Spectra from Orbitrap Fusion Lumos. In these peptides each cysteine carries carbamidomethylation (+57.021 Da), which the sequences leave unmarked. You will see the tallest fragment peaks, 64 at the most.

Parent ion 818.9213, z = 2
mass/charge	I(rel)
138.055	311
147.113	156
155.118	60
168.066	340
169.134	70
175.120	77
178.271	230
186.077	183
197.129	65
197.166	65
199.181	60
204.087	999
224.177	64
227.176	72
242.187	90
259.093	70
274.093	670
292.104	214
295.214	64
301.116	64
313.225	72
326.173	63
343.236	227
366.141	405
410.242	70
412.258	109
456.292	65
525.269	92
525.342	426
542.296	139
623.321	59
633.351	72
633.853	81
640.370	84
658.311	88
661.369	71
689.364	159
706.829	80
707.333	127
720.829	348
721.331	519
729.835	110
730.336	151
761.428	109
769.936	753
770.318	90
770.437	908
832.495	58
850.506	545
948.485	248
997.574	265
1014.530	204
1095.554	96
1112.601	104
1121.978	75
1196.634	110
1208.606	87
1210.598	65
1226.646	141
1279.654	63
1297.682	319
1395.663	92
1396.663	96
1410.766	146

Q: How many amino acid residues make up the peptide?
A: 14 residues.

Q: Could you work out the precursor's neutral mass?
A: The value is 1635.828 Da, the product of (m/z − 1.00728) and 2.

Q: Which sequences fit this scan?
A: KLANDFPLDLS[Phospho]PVK (0.99)

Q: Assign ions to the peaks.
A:
* 770.437 = precursor-98^2 isotope
* 769.936 = precursor-98^2
* 850.506 = y8-98
* 525.342 = y5-98
* 1297.682 = y12-98
* 997.574 = y9-98
* 948.485 = y8
* 343.236 = y3
* 1014.530 = b9
* 689.364 = b6
* 147.113 = y1
* 1410.766 = y13-98
* 1226.646 = y11-98
* 542.296 = b5
* 1196.634 = b11-98
* 412.258 = y4-98
* 1112.601 = y10-98
* 1095.554 = y9
* 1396.663 = y12 isotope
* 1395.663 = y12
* 525.269 = b5-17
* 242.187 = b2
* 640.370 = y6-98
* 313.225 = b3
* 661.369 = a6
* 169.134 = internal PV-28
* 410.242 = b4-17
* 197.129 = internal PV
* 301.116 = internal AND
* 295.214 = b3-18
* 224.177 = b2-18
* 326.173 = internal PLD
* 623.321 = y5

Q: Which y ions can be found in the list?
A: y1, y3, y5, y8, y9 and y12.

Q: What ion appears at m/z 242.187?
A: m/z 242.187 is labelled b2, which refers to the first 2 residues (KL), charge 1+.

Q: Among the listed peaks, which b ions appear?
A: b2, b3, b5, b6 and b9.